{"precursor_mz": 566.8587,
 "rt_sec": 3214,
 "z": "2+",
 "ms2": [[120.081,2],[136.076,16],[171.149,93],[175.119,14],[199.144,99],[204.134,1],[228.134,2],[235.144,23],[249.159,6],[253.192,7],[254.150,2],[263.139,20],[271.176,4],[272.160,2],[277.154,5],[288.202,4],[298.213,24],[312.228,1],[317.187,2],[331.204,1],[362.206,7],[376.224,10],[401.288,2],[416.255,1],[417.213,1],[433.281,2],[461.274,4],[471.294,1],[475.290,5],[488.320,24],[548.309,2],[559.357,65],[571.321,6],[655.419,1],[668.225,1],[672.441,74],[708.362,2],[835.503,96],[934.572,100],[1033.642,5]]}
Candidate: VVVYLASLIR
Conf.: 0.99
Molecular formula: C54H93N13O13; Monoisotopic mass: 1131.7016 Da; Explained intensity: 96%; Backbone bonds with an ion: 9 of 9; Protein match: 26S proteasome non-ATPase regulatory subunit 7 (PSMD7, P51665); Position in protein: 258-267; Species: Homo sapiens; Neutral mass: 1131.703 Da
Explained peaks:
- imm(Y), 136.076
- a2, 171.149
- y1, 175.119
- b2, 199.144
- internal-VY-CO, 235.144
- internal-YL-CO, 249.159
- internal-LAS-H2O, 254.150
- internal-VY, 263.139
- y2-NH3, 271.176
- internal-LAS, 272.160
- internal-YL, 277.154
- y2, 288.202
- b3, 298.213
- internal-VVY, 362.206
- internal-VYL, 376.224
- y3, 401.288
- a4, 433.281
- b4, 461.274
- y4-NH3, 471.294
- internal-VVYL, 475.290
- y4, 488.320
- y5, 559.357
- y6-NH3, 655.419
- y6, 672.441
- y7, 835.503
- y8, 934.572
- y9, 1033.642

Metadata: Derived from Homo sapiens. Precursors were fragmented using HCD.